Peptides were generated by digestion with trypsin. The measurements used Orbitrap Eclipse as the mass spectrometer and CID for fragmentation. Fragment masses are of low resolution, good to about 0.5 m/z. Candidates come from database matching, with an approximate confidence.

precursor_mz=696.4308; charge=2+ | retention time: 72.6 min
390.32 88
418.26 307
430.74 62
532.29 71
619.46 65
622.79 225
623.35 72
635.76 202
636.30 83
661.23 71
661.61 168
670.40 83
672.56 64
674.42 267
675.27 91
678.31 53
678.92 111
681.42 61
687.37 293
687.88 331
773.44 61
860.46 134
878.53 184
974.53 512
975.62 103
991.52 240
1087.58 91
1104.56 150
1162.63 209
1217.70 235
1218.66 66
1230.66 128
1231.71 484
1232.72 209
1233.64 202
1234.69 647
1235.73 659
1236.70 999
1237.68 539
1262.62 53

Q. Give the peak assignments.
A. 672.56 is y6, 773.44 is y7 +T, 860.46 is y8 +S, 430.74 is y8++, 974.53 is y9 +N, 418.26 is b1 +(tmtpro)-I, 532.29 is b2 +N, 619.46 is b3 +S, 878.53 is b6 +TTG, 991.52 is b7 +L, 1104.56 is b8 +I, 1217.70 is b9 +L, 1087.58 is b8-NH3, 390.32 is a1, 687.37 is parent-H2O++, 975.62 is y9 13C, 1218.66 is b9 13C

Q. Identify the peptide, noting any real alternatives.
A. (tmtpro)-INSTTGLILR
Assignment confidence: confident, 99%
Lower-ranked matches: nothing close

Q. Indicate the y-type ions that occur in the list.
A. y6, y7, y8 and y9.

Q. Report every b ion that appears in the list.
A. b1, b2, b3, b6, b7, b8 and b9.